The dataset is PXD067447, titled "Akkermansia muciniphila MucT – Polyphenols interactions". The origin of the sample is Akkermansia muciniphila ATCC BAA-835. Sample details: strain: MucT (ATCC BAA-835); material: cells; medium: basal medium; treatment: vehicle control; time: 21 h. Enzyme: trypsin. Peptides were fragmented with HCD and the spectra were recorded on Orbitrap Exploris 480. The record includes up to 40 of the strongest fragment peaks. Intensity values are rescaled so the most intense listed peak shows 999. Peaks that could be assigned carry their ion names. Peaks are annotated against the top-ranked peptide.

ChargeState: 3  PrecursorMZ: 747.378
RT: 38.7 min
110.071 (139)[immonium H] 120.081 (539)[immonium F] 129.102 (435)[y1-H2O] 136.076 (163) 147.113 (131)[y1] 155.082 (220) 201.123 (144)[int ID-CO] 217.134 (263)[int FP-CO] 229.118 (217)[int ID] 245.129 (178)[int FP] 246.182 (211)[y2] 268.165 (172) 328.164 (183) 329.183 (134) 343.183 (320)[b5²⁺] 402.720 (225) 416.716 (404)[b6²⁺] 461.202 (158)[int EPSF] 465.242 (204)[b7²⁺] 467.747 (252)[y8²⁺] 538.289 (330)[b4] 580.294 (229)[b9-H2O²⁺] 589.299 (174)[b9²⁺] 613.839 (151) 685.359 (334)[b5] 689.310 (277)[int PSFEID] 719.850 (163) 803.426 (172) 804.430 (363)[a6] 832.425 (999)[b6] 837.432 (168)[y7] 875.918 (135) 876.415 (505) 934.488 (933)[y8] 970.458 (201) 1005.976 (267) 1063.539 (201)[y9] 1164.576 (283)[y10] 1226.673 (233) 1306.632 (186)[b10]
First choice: FRPHFFPFTEPSFEIDVK
Confidence: secure, 99%
Calculated monoisotopic mass: 2239.1102 Da; Intensity explained: 73%; Cleavages seen: 10 of 17; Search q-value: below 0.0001; Taxon: Akkermansia muciniphila